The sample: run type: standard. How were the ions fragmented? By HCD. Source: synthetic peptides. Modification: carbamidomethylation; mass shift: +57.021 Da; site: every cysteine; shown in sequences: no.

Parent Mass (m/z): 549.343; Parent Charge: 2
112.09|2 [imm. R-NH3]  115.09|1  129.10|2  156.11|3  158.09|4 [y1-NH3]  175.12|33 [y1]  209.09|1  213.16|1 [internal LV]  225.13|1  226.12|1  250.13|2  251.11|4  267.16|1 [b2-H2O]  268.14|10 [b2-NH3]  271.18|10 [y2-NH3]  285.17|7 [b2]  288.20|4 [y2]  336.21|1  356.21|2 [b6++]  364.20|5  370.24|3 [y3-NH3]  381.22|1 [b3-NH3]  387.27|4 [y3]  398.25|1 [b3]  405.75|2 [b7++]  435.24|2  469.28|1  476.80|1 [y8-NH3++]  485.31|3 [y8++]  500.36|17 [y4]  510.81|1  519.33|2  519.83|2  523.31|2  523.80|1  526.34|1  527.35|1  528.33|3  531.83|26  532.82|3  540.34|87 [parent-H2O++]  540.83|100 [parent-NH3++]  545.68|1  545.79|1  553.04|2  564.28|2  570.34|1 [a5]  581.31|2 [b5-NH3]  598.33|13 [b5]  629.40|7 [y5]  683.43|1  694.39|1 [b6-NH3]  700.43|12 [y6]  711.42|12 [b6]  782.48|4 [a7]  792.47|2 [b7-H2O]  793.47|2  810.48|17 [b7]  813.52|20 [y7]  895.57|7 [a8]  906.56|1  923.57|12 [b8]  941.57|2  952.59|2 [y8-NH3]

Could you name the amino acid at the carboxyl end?
R, that is, arginine.

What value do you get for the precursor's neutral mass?
The calculation (m/z − 1.00728) × 2 returns 1096.671 Da.

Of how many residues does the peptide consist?
9 residues long.

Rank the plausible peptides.
1) QRLAELVLR (confidence 0.99)

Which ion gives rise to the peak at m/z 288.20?
The signal at m/z 288.20 is annotated y2: the last 2 residues (LR), charge 1+.

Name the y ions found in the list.
y1, y2, y3, y4, y5, y6, y7 and y8.

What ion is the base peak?
m/z 540.83 is labelled parent-NH3++, which refers to the whole peptide after loss of ammonia.

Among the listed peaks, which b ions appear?
b2, b3, b5, b6, b7 and b8.